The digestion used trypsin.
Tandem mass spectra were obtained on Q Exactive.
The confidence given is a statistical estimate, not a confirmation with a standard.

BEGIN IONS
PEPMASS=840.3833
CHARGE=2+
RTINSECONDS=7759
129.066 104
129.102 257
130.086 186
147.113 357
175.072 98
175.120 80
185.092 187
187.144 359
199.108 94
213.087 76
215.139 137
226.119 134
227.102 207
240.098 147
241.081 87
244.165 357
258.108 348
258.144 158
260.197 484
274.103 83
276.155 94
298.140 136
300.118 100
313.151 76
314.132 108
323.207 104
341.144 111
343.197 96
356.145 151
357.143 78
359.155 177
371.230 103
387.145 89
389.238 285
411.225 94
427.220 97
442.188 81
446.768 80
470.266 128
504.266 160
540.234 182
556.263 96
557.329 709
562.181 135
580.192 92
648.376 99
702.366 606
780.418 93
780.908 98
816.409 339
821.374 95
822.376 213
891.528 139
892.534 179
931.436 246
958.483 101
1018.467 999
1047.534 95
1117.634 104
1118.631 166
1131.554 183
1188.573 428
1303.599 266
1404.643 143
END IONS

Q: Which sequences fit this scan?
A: SSTTDGLSDNPTDLEK
ID confidence: 99%

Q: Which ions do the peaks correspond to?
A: {"y9": 1018.467, "y6": 702.366, "y11": 1188.573, "y1": 147.113, "b3-H2O": 258.108, "y7": 816.409, "y3": 389.238, "y12": 1303.599, "y1-H2O": 129.102, "y8": 931.436, "y1-NH3": 130.086, "y10": 1131.554, "b4-H2O": 359.155, "y4": 504.266, "y2-H2O": 258.144, "y13": 1404.643, "int PTD": 314.132, "y3-H2O": 371.230, "b2": 175.072, "int PTDL": 427.220, "int PTDLE": 556.263, "y2": 276.155, "int PT": 199.108, "int TDG": 274.103, "int NPT": 313.151}